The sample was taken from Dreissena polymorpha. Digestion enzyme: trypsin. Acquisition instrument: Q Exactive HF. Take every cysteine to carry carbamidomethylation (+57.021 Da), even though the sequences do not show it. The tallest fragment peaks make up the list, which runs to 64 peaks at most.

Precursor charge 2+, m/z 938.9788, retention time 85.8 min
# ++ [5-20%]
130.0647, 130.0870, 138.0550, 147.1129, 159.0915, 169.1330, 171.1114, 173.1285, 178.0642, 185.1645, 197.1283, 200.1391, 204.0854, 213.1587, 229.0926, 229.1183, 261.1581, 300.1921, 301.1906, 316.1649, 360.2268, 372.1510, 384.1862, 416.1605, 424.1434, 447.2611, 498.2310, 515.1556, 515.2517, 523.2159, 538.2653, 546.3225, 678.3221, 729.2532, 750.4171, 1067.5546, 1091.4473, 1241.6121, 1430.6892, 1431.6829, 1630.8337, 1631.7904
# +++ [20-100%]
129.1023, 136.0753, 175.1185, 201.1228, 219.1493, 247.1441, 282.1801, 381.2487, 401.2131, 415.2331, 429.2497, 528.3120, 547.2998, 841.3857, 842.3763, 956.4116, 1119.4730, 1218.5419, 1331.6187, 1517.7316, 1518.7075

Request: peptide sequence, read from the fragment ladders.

Neutral mass 1875.943 Da (precursor m/z 938.9788, 2+).

The y series goes from the C-terminus, and its starting value is water plus a proton (19.018):
y1 175.1185: +156.1007 = R
y3 401.2131: +226.0946 = a gap that fits E + P (order open)
y4 515.2517: +114.0386 = N
y5 678.3221: +163.0704 = Y
y6 841.3857: +163.0636 = Y
y7 956.4116: +115.0259 = D
y8 1119.4730: +163.0614 = Y
y9 1218.5419: +99.0689 = V
y10 1331.6187: +113.0768 = L/I
y11 1430.6892: +99.0705 = V
y12 1517.7316: +87.0424 = S
y13 1630.8337: +113.1021 = L/I
Spacing between the final y ion and MH+: 246.12 = a gap that fits M(+15.99) + V (order open)

Reading from the N-terminal end, the b series starts at a proton (1.007):
b2 247.1441: +246.1368 = a gap that fits F + V (order open)
b3 360.2268: +113.0827 = L/I
b4 447.2611: +87.0343 = S
b5 546.3225: +99.0614 = V

Result: [246.1368 Da]LSVLVYDYYN[226.0946 Da]R, incomplete where a mass is shown. Each L may be isoleucine.

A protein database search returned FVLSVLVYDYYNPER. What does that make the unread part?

246.1368 = FV (calculated 246.137)
226.0946 = PE (calculated 226.095)
The peptide's calculated mass is 1875.941 Da.

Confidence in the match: very strong
Interpreted peaks: 175.1185 = y1 | 401.2131 = y3 | 515.2517 = y4 | 678.3221 = y5 | 841.3857 = y6 | 956.4116 = y7 | 1119.4730 = y8 | 1218.5419 = y9 | 1331.6187 = y10 | 1430.6892 = y11 | 1517.7316 = y12 | 1630.8337 = y13 | 247.1441 = b2 | 360.2268 = b3 | 447.2611 = b4 | 546.3225 = b5 | 384.1862 = y3-NH3 | 498.2310 = y4-NH3 | 429.2497 = b4-H2O | 528.3120 = b5-H2O | 219.1493 = a2 | 173.1285 = LS-CO internal | 185.1645 = VL-CO internal | 201.1228 = LS internal | 213.1587 = VL internal | 282.1801 = VLS-H2O internal | 300.1921 = VLS internal | 136.0753 = imm. Y | 1431.6829 = y11 iso1